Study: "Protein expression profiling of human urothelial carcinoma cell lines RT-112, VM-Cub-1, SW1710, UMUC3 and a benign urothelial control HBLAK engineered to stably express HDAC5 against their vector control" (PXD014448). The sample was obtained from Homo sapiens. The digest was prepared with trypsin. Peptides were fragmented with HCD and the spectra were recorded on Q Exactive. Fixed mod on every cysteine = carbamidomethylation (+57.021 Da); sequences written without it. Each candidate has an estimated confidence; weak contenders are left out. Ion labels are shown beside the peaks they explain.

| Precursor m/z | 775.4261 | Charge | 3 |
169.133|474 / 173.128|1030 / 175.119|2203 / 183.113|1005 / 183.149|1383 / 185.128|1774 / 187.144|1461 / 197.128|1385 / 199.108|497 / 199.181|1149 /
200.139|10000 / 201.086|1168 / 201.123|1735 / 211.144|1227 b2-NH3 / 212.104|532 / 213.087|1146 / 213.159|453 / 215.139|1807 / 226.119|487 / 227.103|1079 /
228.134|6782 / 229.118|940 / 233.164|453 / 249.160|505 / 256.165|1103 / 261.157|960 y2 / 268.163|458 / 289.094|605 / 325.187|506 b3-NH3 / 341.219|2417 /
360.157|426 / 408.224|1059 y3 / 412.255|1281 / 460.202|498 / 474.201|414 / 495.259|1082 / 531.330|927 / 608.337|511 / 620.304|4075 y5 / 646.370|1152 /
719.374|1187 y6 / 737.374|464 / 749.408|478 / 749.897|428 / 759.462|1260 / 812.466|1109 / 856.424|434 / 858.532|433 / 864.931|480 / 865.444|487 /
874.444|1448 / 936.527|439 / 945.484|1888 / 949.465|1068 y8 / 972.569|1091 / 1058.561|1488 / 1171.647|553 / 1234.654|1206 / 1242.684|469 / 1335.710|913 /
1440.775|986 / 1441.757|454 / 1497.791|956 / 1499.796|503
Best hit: VKNFAVIYLVDITEVPDFNK
Match confidence: 90%
Modified residues: none
Precursor mass error: +4.3 ppm
Share of listed intensity explained: 13%
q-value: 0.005
Order not shown by the fragments: V1-I12, T13-E14, P16-D17, N19-K20